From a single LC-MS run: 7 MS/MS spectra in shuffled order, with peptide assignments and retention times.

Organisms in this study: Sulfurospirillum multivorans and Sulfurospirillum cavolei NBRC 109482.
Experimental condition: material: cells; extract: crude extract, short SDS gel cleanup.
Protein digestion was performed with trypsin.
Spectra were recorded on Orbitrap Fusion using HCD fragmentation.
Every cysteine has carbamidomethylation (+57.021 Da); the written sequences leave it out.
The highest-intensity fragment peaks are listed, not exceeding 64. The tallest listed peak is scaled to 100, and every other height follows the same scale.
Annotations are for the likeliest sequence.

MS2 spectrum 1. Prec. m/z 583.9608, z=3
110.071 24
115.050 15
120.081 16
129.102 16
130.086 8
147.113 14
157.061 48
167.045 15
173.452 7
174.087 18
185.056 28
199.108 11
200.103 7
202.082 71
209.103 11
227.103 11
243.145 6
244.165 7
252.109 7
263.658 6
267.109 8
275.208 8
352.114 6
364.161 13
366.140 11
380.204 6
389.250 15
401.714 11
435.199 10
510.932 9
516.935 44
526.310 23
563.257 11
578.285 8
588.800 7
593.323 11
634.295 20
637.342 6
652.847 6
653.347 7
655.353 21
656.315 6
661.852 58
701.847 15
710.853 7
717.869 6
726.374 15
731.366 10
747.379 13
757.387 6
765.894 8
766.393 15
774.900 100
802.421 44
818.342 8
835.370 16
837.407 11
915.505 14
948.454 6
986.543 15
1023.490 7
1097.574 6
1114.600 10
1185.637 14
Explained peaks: 147.113 = y1 +K | 275.208 = y2 +K | 389.250 = y3 +N | 526.310 = y4 +H | 263.658 = y4++ | 655.353 = y5 +E | 802.421 = y6 +F | 401.714 = y6++ | 915.505 = y7 +L | 986.543 = y8 +A | 1114.600 = y9 +Q | 1185.637 = y10 +A | 593.323 = y10++ | 661.852 = y11++ +H | 726.374 = y12++ +E | 774.900 = y13++ +P | 516.935 = y13+++ | 202.082 = b2 +SN | 835.370 = b8 | 948.454 = b9 +L | 129.102 = y1-H2O | 130.086 = y1-NH3 | 637.342 = y5-H2O | 1097.574 = y9-NH3 | 652.847 = y11-H2O++ | 765.894 = y13-H2O++ | 766.393 = y13-NH3++ | 185.056 = b2-NH3 | 818.342 = b8-NH3 | 174.087 = a2 | 578.285 = p-NH3+++ | 199.108 = internal-PE-CO | 200.103 = internal-AQ | 209.103 = internal-HA | 227.103 = internal-PE | 243.145 = internal-NK | 252.109 = internal-HN | 267.109 = internal-EH | 364.161 = internal-PEH | 380.204 = internal-HNK | 435.199 = internal-PEHA | 563.257 = internal-PEHAQ | 634.295 = internal-PEHAQA | 110.071 = Imm-H | 120.081 = Imm-F | 653.347 = y11-H2O++ M+1
ID: SNPEHAQALFEHNKK (confident)
Elution time: 27.2 minutes

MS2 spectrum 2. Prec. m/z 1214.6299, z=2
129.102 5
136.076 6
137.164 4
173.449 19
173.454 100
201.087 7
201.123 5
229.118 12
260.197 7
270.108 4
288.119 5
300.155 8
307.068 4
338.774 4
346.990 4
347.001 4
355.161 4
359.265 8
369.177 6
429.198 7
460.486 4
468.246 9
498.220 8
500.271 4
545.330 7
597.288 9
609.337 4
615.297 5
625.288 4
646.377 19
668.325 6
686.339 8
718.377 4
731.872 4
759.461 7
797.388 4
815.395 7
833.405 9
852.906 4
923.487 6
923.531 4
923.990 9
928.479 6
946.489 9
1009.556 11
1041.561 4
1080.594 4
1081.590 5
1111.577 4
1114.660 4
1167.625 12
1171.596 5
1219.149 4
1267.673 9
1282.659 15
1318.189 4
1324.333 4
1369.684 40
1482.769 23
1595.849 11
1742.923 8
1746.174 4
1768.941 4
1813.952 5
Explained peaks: 260.197 = y2 +LK | 359.265 = y3 +V | 545.330 = y5 +GE | 646.377 = y6 +T | 759.461 = y7 +I | 1009.556 = y9 +SY | 1080.594 = y10 +A | 1167.625 = y11 +S | 1282.659 = y12 +D | 1369.684 = y13 +S | 1482.769 = y14 +L | 1595.849 = y15 +L | 1742.923 = y16 +F | 1813.952 = y17 +A | 229.118 = b2 +DI | 300.155 = b3 +A | 429.198 = b4 +E | 615.297 = b6 +SV | 686.339 = b7 +A | 833.405 = b8 +F | 946.489 = b9 +L | 129.102 = y1-H2O | 498.220 = b5-H2O | 597.288 = b6-H2O | 668.325 = b7-H2O | 815.395 = b8-H2O | 928.479 = b9-H2O | 1041.561 = b10-H2O | 201.123 = a2 | 201.087 = internal-AE | 270.108 = internal-AES-H2O | 288.119 = internal-AES | 136.076 = Imm-Y | 1081.590 = y10 M+1
ID: DIAESVAFLLSDSASYITGEVLK (confident)
Elution time: 120.5 minutes

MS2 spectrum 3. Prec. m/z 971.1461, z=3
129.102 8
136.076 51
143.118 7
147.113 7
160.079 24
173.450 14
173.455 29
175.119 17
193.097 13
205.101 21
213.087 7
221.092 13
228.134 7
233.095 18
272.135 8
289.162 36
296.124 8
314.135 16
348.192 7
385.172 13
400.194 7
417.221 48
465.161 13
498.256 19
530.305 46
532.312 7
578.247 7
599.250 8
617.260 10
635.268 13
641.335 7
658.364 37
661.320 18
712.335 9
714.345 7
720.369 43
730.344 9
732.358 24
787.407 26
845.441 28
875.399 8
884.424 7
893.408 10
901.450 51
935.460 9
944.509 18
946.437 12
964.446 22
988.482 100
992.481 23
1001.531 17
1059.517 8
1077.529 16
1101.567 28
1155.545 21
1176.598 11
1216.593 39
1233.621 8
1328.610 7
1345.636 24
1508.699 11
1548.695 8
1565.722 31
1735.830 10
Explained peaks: 175.119 = y1 +R | 289.162 = y2 +N | 417.221 = y3 +Q | 530.305 = y4 +L | 658.364 = y5 +Q | 787.407 = y6 +E | 901.450 = y7 +N | 988.482 = y8 +S | 1101.567 = y9 +L | 1216.593 = y10 +D | 1345.636 = y11 +E | 1508.699 = y12 +Y | 1565.722 = y13 +G | 1735.830 = y15 +GI | 233.095 = b2 +MT | 617.260 = b6 | 730.344 = b7 +L | 893.408 = b8 +Y | 964.446 = b9 +A | 1077.529 = b10 +L | 1176.598 = b11 +V | 1233.621 = b12 +G | 272.135 = y2-NH3 | 400.194 = y3-NH3 | 641.335 = y5-NH3 | 884.424 = y7-NH3 | 1328.610 = y11-NH3 | 1548.695 = y13-NH3 | 599.250 = b6-H2O | 712.335 = b7-H2O | 875.399 = b8-H2O | 946.437 = b9-H2O | 1059.517 = b10-H2O | 205.101 = a2 | 193.097 = internal-GY-CO | 213.087 = internal-PD | 221.092 = internal-GY | 228.134 = internal-GIG | 296.124 = internal-TPD-H2O | 314.135 = internal-TPD | 348.192 = internal-ALY | 385.172 = internal-PDTA | 465.161 = internal-GYED | 498.256 = internal-PDTAL | 661.320 = internal-PDTALY | 136.076 = Imm-Y
ID: MTPDTALYALVGIGYEDLSNEQLQNR (confident)
Elution time: 98.9 minutes

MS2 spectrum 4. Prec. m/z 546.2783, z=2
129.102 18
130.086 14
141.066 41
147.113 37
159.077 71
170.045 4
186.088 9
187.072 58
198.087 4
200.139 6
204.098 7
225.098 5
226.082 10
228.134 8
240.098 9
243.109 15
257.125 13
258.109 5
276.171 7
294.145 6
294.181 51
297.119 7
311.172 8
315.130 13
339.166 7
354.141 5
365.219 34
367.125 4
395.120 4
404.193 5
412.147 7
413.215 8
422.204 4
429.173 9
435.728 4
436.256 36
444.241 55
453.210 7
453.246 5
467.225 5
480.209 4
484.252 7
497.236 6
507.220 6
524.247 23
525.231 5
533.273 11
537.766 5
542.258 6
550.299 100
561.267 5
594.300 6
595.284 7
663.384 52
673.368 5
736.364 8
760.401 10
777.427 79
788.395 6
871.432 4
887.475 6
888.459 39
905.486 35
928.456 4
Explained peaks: 147.113 = y1 +K | 294.181 = y2 +F | 365.219 = y3 +A | 436.256 = y4 +A | 550.299 = y5 +N | 663.384 = y6 +I | 777.427 = y7 +N | 905.486 = y8 +Q | 453.246 = y8++ | 187.072 = b2 +GE | 315.130 = b3 +Q | 429.173 = b4 +N | 542.258 = b5 +I | 129.102 = y1-H2O | 130.086 = y1-NH3 | 276.171 = y2-H2O | 533.273 = y5-NH3 | 760.401 = y7-NH3 | 888.459 = y8-NH3 | 297.119 = b3-H2O | 412.147 = b4-NH3 | 524.247 = b5-H2O | 525.231 = b5-NH3 | 159.077 = a2 | 537.766 = p-NH3++ | 186.088 = internal-NA | 200.139 = internal-NI-CO | 228.134 = internal-NI | 240.098 = internal-EQ-H2O | 243.109 = internal-QN | 257.125 = internal-NAA | 258.109 = internal-EQ | 404.193 = internal-NAAF | 413.215 = internal-NINA
ID: GEQNINAAFK (confident)
Elution time: 28.2 minutes

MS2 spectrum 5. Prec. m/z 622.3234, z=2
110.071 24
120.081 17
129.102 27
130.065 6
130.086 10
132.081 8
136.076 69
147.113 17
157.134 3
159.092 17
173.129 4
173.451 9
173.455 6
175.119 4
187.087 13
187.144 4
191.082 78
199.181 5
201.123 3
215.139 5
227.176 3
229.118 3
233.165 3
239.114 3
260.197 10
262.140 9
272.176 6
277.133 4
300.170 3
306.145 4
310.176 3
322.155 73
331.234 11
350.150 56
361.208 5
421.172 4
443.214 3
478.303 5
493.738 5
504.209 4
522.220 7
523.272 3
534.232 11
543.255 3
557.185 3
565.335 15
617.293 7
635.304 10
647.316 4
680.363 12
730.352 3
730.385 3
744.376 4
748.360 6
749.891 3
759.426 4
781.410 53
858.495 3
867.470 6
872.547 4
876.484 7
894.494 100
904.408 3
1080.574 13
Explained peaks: 147.113 = y1 +K | 260.197 = y2 +L | 331.234 = y3 +A | 478.303 = y4 +F | 565.335 = y5 +S | 680.363 = y6 +D | 781.410 = y7 +T | 894.494 = y8 +L | 1080.574 = y9 +W | 350.150 = b2 +YW | 129.102 = y1-H2O | 130.086 = y1-NH3 | 876.484 = y8-H2O | 322.155 = a2 | 187.144 = internal-LT-CO | 215.139 = internal-LT | 272.176 = internal-WL-CO | 300.170 = internal-WL | 306.145 = internal-SFA | 421.172 = internal-DSFA | 120.081 = Imm-F | 136.076 = Imm-Y | 159.092 = Imm-W
ID: YWLTDSFALK (confident)
Elution time: 71.9 minutes

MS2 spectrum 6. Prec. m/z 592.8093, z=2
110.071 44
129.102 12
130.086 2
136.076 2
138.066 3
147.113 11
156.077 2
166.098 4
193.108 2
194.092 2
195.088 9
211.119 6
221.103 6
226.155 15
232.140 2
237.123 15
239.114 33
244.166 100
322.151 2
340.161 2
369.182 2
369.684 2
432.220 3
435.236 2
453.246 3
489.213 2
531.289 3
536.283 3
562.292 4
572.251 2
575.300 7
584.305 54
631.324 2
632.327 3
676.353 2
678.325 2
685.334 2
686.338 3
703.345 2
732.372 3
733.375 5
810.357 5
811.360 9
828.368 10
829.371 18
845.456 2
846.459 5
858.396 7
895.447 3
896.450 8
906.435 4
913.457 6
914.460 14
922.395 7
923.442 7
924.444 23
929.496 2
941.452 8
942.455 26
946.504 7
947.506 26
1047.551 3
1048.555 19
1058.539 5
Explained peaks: 147.113 = y1 +K | 244.166 = y2 +P | 631.324 = y6 | 732.372 = y7 +T | 845.456 = y8 +L | 946.504 = y9 +T | 1047.551 = y10 +T | 239.114 = b2 +HT | 340.161 = b3 +T | 453.246 = b4 +L | 828.368 = b8 | 941.452 = b9 +I | 129.102 = y1-H2O | 130.086 = y1-NH3 | 226.155 = y2-H2O | 221.103 = b2-H2O | 322.151 = b3-H2O | 435.236 = b4-H2O | 536.283 = b5-H2O | 810.357 = b8-H2O | 923.442 = b9-H2O | 211.119 = a2 | 913.457 = a9 | 110.071 = Imm-H
ID: HTTLTGCGIPK (confident)
Elution time: 24.2 minutes

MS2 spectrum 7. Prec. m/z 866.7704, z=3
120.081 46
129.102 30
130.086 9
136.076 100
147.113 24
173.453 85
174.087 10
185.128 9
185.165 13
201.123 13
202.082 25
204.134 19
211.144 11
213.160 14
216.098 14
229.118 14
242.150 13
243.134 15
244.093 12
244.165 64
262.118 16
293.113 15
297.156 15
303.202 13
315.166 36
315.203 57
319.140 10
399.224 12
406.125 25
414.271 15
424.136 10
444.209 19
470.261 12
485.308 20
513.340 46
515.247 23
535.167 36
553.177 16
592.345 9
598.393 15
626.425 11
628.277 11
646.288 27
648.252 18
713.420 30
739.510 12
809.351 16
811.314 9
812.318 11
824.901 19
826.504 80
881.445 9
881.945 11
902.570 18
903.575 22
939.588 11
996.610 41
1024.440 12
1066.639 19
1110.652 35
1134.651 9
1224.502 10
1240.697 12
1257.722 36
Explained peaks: 147.113 = y1 +K | 244.165 = y2 +P | 315.203 = y3 +A | 414.271 = y4 +V | 485.308 = y5 +A | 598.393 = y6 +I | 713.420 = y7 +D | 826.504 = y8 +L | 939.588 = y9 +I | 996.610 = y10 +G | 1110.652 = y11 +N | 1257.722 = y12 +F | 202.082 = b2 +NS | 315.166 = b3 +L | 444.209 = b4 +E | 515.247 = b5 +A | 646.288 = b6 +M | 809.351 = b7 +Y | 1024.440 = b9 +SQ | 129.102 = y1-H2O | 130.086 = y1-NH3 | 1240.697 = y12-NH3 | 297.156 = b3-H2O | 628.277 = b6-H2O | 1224.502 = b11-H2O | 174.087 = a2 | 185.128 = internal-IA | 201.123 = internal-SL | 216.098 = internal-SQ | 229.118 = internal-LD | 242.150 = internal-AVA | 243.134 = internal-LE | 262.118 = internal-FN | 319.140 = internal-FNG | 399.224 = internal-GILD | 120.081 = Imm-F | 136.076 = Imm-Y
ID: NSLEAMYSQMSVFNGILDIAVAPK (confident)
Elution time: 100.7 minutes